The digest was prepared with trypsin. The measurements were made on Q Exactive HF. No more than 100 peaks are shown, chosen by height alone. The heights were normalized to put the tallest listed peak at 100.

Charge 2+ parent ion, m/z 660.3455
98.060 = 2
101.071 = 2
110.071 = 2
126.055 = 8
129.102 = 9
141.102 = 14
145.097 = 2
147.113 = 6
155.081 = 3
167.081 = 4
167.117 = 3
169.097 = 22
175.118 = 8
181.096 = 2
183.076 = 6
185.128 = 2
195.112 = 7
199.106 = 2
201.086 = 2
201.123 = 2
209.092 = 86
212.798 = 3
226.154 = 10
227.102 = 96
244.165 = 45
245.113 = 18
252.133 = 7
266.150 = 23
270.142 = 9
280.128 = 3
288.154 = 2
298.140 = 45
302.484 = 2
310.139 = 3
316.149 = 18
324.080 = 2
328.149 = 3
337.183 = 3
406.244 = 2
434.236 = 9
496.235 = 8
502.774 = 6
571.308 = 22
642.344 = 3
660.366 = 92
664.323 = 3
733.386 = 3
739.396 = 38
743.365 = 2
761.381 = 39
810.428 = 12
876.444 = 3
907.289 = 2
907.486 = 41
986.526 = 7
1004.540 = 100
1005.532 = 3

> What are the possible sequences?
[Acetyl]-TTAPPAPAPTEPK (99%)

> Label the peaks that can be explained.
147.113 y1, 244.165 y2, 571.308 y5, 642.344 y6, 739.396 y7, 810.428 y8, 907.486 y9, 1004.540 y10, 502.774 y10^2, 245.113 b2, 316.149 b3, 129.102 y1-H2O, 226.154 y2-H2O, 986.526 y10-H2O, 227.102 b2-H2O, 298.140 b3-H2O, 288.154 a3, 141.102 AP-CO internal, 167.117 PP-CO internal, 169.097 AP internal, 181.096 PT-H2O internal, 195.112 PP internal, 199.106 PT internal, 252.133 TAP-H2O internal, 266.150 APP internal, 270.142 TAP internal, 310.139 PTE-H2O internal, 328.149 PTE internal, 337.183 APPA internal, 434.236 PPAPA internal

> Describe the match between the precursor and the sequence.
Theoretical m/z 660.3457; mass error -0.3 ppm.

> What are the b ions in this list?
b2 and b3.

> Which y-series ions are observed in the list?
y1, y2, y5, y6, y7, y8, y9 and y10.

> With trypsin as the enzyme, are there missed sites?
None were missed.